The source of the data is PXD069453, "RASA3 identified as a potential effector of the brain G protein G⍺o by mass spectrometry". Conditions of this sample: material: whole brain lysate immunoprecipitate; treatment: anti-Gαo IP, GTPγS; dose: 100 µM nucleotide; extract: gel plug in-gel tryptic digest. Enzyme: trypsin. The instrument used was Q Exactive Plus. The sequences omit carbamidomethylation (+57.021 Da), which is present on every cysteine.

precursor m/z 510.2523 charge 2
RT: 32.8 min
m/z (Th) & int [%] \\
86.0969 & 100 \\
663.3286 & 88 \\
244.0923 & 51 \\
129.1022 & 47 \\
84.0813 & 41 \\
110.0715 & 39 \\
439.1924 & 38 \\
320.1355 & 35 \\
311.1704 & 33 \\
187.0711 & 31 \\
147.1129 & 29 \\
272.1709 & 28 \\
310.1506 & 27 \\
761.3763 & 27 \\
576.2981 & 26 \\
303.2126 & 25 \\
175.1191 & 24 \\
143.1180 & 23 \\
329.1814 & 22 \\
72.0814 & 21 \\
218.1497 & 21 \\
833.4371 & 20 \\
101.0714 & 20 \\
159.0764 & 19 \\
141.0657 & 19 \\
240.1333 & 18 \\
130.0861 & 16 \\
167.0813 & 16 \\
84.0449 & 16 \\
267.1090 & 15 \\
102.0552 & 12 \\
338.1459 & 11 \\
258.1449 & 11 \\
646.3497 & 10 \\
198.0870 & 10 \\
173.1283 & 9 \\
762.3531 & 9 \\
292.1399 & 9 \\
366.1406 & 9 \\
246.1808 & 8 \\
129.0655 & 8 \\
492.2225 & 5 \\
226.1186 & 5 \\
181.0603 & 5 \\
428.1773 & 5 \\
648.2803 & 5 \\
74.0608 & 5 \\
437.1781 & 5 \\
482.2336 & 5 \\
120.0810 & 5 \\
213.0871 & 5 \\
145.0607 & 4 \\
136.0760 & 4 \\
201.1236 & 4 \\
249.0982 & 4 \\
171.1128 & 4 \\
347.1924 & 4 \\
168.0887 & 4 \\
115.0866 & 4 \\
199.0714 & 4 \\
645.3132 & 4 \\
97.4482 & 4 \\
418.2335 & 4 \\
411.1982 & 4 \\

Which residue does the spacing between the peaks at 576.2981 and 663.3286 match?
The gap equals 87.0305 and corresponds to serine (S), which has a residue mass of 87.0320.

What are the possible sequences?
ADGLSGTAEAK
Confidence in the match: 0.99

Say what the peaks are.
{"immonium T": 74.0608, "immonium E-H2O": 84.0449, "immonium K-NH3": 84.0813, "immonium L/I": 86.0969, "immonium E": 102.0552, "y1-H2O": 129.1022, "y1-NH3": 130.0861, "y1": 147.1129, "a2": 159.0764, "b2": 187.0711, "y2-NH3": 201.1236, "y2": 218.1497, "internal GLS-H2O": 240.1333, "b3": 244.0923, "internal GLS": 258.1449, "y3-H2O": 329.1814, "y3": 347.1924, "y4": 418.2335, "y6": 576.2981, "y7-H2O": 645.3132, "y7": 663.3286, "y9": 833.4371}

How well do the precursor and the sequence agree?
The calculated value is m/z 510.2538, and the resulting error is -3.0 ppm.

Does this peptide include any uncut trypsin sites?
No missed cleavages.

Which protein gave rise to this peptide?
ArfGAP with GTPase domain, ankyrin repeat and PH domain 1 (Agap1, A0A1D5RLD2), residues 46 to 56.